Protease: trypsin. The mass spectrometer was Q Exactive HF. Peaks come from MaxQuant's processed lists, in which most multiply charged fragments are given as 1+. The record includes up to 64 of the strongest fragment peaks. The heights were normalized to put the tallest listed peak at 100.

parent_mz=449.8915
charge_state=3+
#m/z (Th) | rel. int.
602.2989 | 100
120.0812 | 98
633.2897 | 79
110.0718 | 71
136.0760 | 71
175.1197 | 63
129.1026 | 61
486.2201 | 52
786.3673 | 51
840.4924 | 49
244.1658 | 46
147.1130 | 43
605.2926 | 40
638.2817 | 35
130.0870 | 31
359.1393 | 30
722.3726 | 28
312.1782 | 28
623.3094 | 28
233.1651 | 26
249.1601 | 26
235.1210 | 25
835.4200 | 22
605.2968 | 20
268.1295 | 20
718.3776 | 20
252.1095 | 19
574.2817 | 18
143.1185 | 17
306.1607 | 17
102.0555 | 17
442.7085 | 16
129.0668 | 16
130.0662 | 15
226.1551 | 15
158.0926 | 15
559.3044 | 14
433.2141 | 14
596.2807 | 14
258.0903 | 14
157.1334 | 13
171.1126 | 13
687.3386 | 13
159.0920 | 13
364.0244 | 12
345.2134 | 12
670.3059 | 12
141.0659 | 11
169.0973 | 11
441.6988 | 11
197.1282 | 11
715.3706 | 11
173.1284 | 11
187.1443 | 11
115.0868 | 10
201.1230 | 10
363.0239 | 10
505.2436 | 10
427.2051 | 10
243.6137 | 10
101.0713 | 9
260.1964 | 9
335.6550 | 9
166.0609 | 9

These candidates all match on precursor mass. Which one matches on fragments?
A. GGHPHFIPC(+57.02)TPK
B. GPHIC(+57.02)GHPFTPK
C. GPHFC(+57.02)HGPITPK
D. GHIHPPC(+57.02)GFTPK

Choice A, GGHPHFIPC(+57.02)TPK. b and y ions with a match: 9 for A, 3 for B, 3 for C and 3 for D.

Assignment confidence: 99%
Labelled peaks: 110.0718: imm H, 120.0812: imm F, 129.1026: y1-H2O, 130.0870: y1-NH3, 147.1130: y1, 226.1551: y2-H2O, 243.6137: b5++, 244.1658: y2, 252.1095: b3, 345.2134: y3, 359.1393: internal PC(+57.02)T, 486.2201: b5, 505.2436: y4, 602.2989: y5, 605.2926: a6, 633.2897: b6